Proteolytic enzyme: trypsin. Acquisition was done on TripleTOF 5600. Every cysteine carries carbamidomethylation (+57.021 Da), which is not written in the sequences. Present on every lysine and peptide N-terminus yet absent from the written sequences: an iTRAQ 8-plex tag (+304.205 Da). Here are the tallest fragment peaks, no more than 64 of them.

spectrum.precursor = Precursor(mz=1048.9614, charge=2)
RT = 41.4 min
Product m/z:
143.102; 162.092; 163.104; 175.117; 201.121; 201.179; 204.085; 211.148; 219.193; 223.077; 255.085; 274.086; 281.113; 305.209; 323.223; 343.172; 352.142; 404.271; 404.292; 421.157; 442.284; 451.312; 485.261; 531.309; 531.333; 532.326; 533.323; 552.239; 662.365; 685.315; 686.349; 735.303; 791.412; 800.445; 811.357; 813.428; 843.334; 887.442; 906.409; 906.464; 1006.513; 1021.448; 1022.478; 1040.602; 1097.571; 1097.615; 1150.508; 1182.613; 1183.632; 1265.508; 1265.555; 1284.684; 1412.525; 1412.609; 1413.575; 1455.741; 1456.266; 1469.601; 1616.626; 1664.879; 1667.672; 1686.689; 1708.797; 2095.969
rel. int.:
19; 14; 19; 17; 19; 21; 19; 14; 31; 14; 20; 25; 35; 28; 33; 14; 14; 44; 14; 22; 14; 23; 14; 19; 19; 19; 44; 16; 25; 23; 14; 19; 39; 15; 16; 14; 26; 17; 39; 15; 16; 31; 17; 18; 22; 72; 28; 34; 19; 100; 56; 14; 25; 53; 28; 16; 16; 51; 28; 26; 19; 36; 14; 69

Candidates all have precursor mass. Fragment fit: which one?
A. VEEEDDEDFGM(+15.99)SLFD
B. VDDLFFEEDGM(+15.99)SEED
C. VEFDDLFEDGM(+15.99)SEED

A, which is VEEEDDEDFGM(+15.99)SLFD. How many b and y ions match? 10 for A, 0 for B and 1 for C.

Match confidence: 0.99
Peak labels:
ion	m/z
y2	281.113
b2	533.323
b3	662.365
b4	791.412
b6	1021.448
b7	1150.508
b8	1265.555
b9	1412.609
b10	1469.601
b11	1616.626